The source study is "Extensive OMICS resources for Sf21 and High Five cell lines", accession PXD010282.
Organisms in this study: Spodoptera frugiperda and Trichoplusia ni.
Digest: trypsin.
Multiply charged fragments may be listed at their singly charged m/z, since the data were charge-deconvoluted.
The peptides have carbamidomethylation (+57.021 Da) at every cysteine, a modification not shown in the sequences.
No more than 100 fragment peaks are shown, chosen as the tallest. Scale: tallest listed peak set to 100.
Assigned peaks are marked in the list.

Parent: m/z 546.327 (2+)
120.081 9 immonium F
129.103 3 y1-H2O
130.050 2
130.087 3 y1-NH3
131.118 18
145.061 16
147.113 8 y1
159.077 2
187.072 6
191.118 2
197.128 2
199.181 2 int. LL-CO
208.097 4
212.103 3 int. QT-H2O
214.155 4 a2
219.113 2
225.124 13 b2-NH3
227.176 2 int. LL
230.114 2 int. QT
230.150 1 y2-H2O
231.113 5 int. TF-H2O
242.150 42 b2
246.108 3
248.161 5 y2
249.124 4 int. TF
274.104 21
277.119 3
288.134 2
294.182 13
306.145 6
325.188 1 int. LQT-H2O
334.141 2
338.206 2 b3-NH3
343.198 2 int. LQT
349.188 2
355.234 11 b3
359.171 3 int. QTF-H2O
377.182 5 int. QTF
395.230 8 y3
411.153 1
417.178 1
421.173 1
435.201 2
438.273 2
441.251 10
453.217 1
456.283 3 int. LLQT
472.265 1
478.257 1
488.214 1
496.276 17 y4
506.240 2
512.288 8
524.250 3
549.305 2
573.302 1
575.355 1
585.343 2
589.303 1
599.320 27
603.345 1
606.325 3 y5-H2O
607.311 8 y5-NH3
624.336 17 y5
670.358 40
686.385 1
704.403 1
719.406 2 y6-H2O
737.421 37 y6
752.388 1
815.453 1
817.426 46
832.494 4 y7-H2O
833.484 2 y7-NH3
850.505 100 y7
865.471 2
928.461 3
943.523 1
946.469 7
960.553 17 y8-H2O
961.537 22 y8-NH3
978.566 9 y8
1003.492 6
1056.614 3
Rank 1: LQLLQTFTK
Chance of being right: 0.99
Mods: none
Chemical formula: C51H86N12O14
Backbone bonds with an ion: 8 of 8
Taxon: Trichoplusia ni
Observed mass: 1090.639 Da